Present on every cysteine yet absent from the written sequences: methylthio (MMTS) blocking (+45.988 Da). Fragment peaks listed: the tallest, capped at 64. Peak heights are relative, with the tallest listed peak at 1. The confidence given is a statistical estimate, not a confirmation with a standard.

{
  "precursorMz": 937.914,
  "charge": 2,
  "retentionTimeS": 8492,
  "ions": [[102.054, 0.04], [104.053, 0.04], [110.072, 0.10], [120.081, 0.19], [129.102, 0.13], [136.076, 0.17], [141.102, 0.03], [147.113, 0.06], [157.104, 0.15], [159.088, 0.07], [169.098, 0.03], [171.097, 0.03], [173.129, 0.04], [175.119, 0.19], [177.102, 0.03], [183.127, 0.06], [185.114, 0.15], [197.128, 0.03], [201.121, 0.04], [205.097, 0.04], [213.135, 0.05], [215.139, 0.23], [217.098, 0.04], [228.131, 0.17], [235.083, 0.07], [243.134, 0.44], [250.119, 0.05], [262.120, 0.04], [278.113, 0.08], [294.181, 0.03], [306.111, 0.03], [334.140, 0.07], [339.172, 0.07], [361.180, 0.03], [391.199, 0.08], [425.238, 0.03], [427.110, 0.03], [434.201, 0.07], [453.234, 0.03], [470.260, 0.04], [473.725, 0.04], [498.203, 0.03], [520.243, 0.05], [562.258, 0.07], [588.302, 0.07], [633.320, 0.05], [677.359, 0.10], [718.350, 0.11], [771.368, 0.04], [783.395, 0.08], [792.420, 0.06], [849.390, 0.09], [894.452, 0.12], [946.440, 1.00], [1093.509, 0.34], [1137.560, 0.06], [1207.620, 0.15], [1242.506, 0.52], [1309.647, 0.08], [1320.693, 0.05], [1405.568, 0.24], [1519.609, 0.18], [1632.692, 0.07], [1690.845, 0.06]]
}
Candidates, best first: {"LELNYCFPMGVQSGDR": 0.99}
Mods: only the fixed ones; Theoretical neutral mass: 1873.8161 Da; Share of listed intensity explained: 64%; Backbone bonds with an ion: 11 of 15; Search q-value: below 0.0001; Precursor neutral mass: 1873.813 Da
Fragment annotation: 102.054 [imm E], 104.053 [imm M], 120.081 [imm F], 136.076 [imm Y], 175.119 [y1], 215.139 [a2], 243.134 [b2], 250.119 [NY-28 internal], 278.113 [NY internal], 391.199 [LNY internal], 427.110 [NYC internal], 434.201 [y4], 453.234 [b4-17], 470.260 [b4], 473.725 [y9^2+], 520.243 [ELNY internal], 562.258 [y5], 633.320 [b5], 718.350 [y7], 849.390 [y8], 946.440 [y9], 1093.509 [y10], 1242.506 [y11], 1405.568 [y12], 1519.609 [y13], 1632.692 [y14]

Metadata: The sample was obtained from Gallus gallus. Recorded for this sample: strain: specific-pathogen-free White Leghorn; material: spleen; time: 4 days post-infection. Proteins were digested with trypsin. Recorded on Q Exactive.